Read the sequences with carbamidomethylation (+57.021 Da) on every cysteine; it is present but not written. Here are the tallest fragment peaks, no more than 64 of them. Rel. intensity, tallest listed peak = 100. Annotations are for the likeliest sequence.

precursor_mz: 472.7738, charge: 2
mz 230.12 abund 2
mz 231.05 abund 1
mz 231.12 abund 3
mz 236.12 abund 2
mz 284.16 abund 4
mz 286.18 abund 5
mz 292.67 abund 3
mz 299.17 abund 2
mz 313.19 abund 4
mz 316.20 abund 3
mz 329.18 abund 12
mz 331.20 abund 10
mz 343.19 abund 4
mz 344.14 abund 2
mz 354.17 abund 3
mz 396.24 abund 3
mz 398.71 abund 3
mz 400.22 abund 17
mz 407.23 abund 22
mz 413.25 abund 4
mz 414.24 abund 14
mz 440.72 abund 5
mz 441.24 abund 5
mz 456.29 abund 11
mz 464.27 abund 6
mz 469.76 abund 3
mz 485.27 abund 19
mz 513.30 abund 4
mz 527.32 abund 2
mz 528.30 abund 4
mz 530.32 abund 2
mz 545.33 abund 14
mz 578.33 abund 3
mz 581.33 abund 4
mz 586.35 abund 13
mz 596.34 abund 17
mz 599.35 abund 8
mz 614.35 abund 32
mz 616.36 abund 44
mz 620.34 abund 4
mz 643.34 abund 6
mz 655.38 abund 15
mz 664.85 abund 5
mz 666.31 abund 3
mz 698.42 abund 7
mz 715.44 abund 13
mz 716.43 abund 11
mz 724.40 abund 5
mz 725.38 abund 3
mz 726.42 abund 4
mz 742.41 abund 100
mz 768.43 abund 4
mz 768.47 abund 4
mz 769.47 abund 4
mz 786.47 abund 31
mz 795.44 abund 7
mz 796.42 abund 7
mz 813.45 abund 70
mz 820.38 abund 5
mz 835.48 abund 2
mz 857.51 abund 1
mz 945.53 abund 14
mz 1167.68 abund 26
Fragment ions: 230.12 = b3; 286.18 = int(AK[+86.0368]); 299.17 = b6-NH3^2; 313.19 = y3-H2O; 329.18 = b4; 331.20 = y3; 398.71 = b8-NH3^2; 400.22 = b5; 407.23 = b8^2; 414.24 = int(AK[+86.0368]Q); 456.29 = int(AVAK[+86.0368]); 464.27 = parent-NH3^2; 485.27 = int(AK[+86.0368]QA); 513.30 = int(VAK[+86.0368]Q); 528.30 = y4-NH3; 545.33 = y4; 596.34 = b6-H2O; 599.35 = y5-NH3; 614.35 = b6; 616.36 = y5; 698.42 = y6-NH3; 715.44 = y6; 724.40 = b7-H2O; 725.38 = b7-NH3; 742.41 = b7; 786.47 = y7; 795.44 = b8-H2O; 796.42 = b8-NH3; 813.45 = b8; 857.51 = y8
ID: SAAVAK[+86.0368]QAL, probability 90%
Calculated monoisotopic mass: 943.5338 Da; Mass error: -0.8 ppm; Share of listed intensity explained: 73%; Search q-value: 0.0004; Order not shown by the fragments: none

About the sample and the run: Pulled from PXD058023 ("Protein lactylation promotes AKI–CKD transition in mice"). The sample was sourced from Mus musculus. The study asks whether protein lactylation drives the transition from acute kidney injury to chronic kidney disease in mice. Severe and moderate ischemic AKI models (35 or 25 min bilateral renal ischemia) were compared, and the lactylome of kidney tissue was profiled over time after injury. Digest: trypsin. The data come from timsTOF Pro. Multiply charged fragments may be listed at their singly charged m/z, since the data were charge-deconvoluted.